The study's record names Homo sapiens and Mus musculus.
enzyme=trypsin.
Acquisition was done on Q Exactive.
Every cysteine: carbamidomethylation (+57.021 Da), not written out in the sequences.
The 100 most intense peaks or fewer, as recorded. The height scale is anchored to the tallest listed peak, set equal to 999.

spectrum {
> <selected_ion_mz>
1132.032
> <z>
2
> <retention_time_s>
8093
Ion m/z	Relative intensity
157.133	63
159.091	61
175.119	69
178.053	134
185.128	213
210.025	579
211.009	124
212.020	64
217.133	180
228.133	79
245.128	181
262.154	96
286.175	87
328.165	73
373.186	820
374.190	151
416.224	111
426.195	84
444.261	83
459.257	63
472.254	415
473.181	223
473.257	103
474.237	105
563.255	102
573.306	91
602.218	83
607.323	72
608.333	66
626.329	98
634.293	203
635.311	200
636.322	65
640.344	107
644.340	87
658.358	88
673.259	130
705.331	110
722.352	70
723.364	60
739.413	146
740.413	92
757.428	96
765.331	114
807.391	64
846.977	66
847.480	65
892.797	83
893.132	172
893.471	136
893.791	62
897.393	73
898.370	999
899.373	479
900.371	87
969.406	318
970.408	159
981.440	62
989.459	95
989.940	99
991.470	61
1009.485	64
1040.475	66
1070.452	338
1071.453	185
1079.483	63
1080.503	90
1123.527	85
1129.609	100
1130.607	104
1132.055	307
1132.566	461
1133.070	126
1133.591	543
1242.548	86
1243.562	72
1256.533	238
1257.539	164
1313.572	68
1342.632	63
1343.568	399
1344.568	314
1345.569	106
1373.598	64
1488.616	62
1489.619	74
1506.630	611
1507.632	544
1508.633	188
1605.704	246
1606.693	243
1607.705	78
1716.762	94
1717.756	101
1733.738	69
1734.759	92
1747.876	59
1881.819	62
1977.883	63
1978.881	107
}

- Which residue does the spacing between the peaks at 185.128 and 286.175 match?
  Taking the difference yields 101.047, in agreement with threonine (T), residue mass 101.048.

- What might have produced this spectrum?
  IATPFQVYSWTAPQAEHAMD, almost certain

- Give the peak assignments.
  157.133 -> a2, 159.091 -> imm. W, 185.128 -> b2, 217.133 -> PF-CO internal, 228.133 -> QV internal, 245.128 -> PF internal, 286.175 -> b3, 373.186 -> PFQ internal, 374.190 -> PFQ internal isotope, 426.195 -> PQAE internal, 472.254 -> PFQV internal, 473.181 -> y4, 473.257 -> PFQV internal isotope, 474.237 -> TPFQ internal, 563.255 -> PQAEH internal, 602.218 -> y5, 634.293 -> PQAEHA internal, 640.344 -> b6-H2O, 658.358 -> b6, 673.259 -> y6, 722.352 -> PFQVYS internal, 739.413 -> b7-H2O, 740.413 -> b7-H2O isotope, 757.428 -> b7, 898.370 -> y8, 899.373 -> y8 isotope, 900.371 -> y8 2nd isotope, 969.406 -> y9, 970.408 -> y9 isotope, 989.459 -> y17++, 991.470 -> b18-NH3++, 1070.452 -> y10, 1071.453 -> y10 isotope, 1123.527 -> prec-NH3++, 1256.533 -> y11, 1257.539 -> y11 isotope, 1343.568 -> y12, 1344.568 -> y12 isotope, 1345.569 -> y12 2nd isotope, 1488.616 -> y13-H2O, 1489.619 -> y13-NH3, 1506.630 -> y13, 1507.632 -> y13 isotope, 1508.633 -> y13 2nd isotope, 1605.704 -> y14, 1606.693 -> y14 isotope, 1607.705 -> y14 2nd isotope, 1716.762 -> y15-NH3, 1717.756 -> y15-NH3 isotope, 1733.738 -> y15, 1977.883 -> y17, 1978.881 -> y17 isotope